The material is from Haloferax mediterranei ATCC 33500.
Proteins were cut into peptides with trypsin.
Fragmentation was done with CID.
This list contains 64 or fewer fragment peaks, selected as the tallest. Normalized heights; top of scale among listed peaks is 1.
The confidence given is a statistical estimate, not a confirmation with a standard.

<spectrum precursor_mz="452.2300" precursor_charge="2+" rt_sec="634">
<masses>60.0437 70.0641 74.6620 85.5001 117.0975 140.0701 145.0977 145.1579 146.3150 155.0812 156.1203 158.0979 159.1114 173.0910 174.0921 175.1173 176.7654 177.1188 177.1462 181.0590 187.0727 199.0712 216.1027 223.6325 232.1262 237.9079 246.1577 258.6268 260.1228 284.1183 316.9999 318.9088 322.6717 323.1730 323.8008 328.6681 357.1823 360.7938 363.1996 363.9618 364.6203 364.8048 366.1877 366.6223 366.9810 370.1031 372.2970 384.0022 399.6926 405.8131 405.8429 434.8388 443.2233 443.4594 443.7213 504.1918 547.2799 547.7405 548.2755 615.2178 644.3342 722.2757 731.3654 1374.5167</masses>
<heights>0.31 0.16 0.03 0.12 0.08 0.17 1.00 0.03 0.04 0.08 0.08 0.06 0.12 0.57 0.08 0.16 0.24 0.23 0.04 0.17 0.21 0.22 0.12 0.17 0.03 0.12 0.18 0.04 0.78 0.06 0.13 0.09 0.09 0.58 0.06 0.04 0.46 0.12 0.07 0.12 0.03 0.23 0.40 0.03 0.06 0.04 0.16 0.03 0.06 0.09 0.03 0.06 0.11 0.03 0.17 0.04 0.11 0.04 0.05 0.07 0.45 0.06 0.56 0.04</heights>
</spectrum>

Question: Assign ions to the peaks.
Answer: immonium S 60.0437 | immonium P 70.0641 | a_2 145.0977 | b_2-H2O 155.0812 | b_2 173.0910 | b_2 13C 174.0921 | y_1 175.1173 | internal GE 187.0727 | a_3 232.1262 | b_3 260.1228 | y_6²⁺ 322.6717 | b_4 357.1823 | y_7²⁺ 366.1877 | precursor-H2O²⁺ 443.2233 | precursor-NH3²⁺ 443.7213 | y_5 547.2799 | y_6 644.3342 | y_7 731.3654

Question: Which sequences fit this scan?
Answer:
  TASPGESVR, 98%

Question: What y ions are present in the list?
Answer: y1, y5, y6 and y7.